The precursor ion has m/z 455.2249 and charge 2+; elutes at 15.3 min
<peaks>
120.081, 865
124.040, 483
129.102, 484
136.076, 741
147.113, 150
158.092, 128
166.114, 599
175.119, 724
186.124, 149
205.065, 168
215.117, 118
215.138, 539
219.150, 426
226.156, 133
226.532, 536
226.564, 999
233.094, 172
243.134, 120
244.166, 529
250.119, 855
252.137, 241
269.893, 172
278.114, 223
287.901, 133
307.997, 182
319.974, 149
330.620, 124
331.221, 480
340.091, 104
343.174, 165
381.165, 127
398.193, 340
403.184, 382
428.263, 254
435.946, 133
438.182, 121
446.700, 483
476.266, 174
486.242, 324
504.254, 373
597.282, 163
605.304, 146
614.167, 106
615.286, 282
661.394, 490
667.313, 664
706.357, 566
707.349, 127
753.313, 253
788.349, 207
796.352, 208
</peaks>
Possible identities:
#1 LEYANSGR - highly likely
Formula: C38H60N12O14 | Precursor error: +0.1 ppm | Share of listed intensity explained: 23% | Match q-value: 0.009 | Observed mass: 908.435 Da
Annotation: 136.076 [imm(Y)], 175.119 [y1], 667.313 [y6], 215.138 [a2], 504.254 [y5], 486.242 [y5-H2O], 796.352 [y7], 158.092 [y1-NH3], 243.134 [b2], 215.117 [y2-NH3]

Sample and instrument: The sample is from Fomitopsis pinicola. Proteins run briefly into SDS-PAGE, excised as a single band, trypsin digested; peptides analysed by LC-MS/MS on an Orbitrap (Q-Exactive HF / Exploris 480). Protease used: trypsin. Note that the instrument was Orbitrap Exploris 480.